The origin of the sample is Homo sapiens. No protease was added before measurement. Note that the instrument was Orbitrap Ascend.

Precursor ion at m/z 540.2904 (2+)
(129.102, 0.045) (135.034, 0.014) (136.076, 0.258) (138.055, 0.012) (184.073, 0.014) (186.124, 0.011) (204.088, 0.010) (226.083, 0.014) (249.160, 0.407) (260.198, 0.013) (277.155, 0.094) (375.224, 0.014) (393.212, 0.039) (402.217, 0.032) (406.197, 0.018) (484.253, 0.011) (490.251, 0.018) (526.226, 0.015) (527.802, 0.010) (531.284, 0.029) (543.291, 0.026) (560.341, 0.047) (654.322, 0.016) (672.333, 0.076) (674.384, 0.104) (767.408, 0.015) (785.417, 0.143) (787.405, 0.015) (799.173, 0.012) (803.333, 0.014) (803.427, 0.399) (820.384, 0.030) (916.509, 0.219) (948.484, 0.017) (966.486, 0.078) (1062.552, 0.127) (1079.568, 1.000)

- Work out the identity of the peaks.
  imm. Y at 136.076, int(GK) at 186.124, a2 at 249.160, y2 at 260.198, b2 at 277.155, y3 at 375.224, y7-H2O(2+) at 393.212, y7(2+) at 402.217, b3 at 406.197, precursor-H2O(2+) at 531.284, y5 at 560.341, y6 at 674.384, y7-H2O at 785.417, y7 at 803.427, b7 at 820.384, y8 at 916.509, b8 at 948.484, precursor at 1079.568

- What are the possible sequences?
  YLENGKDKL
Confidence: near certain
Lower-ranked matches: none found

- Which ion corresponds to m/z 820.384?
  The identity of the m/z 820.384 peak is b7: the first 7 residues (YLENGKD), charge 1+.

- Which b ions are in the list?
  b2, b3, b7 and b8.